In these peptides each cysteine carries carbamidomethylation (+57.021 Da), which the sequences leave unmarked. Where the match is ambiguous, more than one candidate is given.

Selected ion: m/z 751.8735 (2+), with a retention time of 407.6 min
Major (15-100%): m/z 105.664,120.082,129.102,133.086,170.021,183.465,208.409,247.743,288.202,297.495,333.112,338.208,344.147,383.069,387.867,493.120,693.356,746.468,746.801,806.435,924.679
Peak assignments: y5 = 693.356; int. LDD = 344.147; y6 = 806.435; y2 = 288.202; b3 = 338.208; imm F = 120.082
Suggested sequence: (-17.03)-QLLDDELFEELR
Confidence: strong
PTMs: cyclisation to pyroglutamate on the N-terminus
Share of listed intensity explained: 33%
Bond coverage: 4 of 11
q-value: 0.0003
Residues whose order the peaks leave open: Q1-L3, D4-E6, F8-E10, L11-R12

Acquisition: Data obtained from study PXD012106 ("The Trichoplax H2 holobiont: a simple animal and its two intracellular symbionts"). The sample derives from Trichoplax sp. H2. Experimental condition: material: whole animals. Digested with trypsin. For these measurements the instrument was Q Exactive and fragmentation was done by HCD.